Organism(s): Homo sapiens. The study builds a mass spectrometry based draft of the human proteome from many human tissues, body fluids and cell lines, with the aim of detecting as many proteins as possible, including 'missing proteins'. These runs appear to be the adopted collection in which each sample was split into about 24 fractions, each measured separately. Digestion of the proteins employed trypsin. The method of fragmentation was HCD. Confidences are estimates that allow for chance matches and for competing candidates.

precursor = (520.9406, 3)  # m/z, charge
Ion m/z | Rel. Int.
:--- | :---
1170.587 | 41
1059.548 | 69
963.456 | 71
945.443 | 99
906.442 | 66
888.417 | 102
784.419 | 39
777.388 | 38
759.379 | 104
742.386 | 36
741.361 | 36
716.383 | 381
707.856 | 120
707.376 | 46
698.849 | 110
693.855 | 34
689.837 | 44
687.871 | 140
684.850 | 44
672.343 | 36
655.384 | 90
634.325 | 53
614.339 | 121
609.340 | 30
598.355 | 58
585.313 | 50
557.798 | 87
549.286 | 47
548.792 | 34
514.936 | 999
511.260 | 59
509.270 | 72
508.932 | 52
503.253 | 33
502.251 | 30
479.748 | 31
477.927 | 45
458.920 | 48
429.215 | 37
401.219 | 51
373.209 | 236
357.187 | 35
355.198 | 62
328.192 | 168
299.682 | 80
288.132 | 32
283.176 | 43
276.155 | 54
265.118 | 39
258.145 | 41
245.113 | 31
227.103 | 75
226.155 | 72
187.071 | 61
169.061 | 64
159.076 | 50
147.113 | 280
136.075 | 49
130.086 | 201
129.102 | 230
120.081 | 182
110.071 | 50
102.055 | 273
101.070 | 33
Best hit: EGFIRSSEGPKPEK
Probability correct: 99%
Calculated monoisotopic mass: 1559.7944 Da; Matched intensity: 85%; Bonds covered: 11 of 13; Protein match: Protein PRRC2C (PRRC2C, Q9Y520); Taxon: Homo sapiens; Neutral mass: 1559.800 Da; Stretches of unproven order: P10-K11
Ions assigned: 102.055 is a(1) | 120.081 is Imm-F | 129.102 is y(1)-H2O | 130.086 is y(1)-NH3 | 147.113 is y(1) | 159.076 is a(2) | 169.061 is b(2)-H2O | 187.071 is b(2) | 226.155 is internal PK | 227.103 is internal PE | 258.145 is y(2)-H2O | 276.155 is y(2) | 283.176 is internal GPK | 299.682 is y(5)^2 | 328.192 is y(6)^2 | 355.198 is y(3)-H2O | 373.209 is y(3) | 429.215 is b(4)-H2O | 458.920 is y(12)^3 | 477.927 is y(13)^3 | 479.748 is y(9)^2 | 514.936 is p-H2O^3 | 548.792 is y(10)-H2O^2 | 549.286 is y(10)-NH3^2 | 557.798 is y(10)^2 | 585.313 is b(5)-H2O | 598.355 is y(5) | 614.339 is y(11)^2 | 634.325 is b(12)-H2O^2 | 655.384 is y(6) | 672.343 is b(6)-H2O | 687.871 is y(12)^2 | 698.849 is b(13)-H2O^2 | 707.376 is y(13)-H2O^2 | 707.856 is b(13)^2 | 716.383 is y(13)^2 | 759.379 is b(7)-H2O | 777.388 is b(7) | 784.419 is y(7) | 888.417 is b(8)-H2O | 945.443 is b(9)-H2O | 963.456 is b(9) | 1170.587 is b(11)-H2O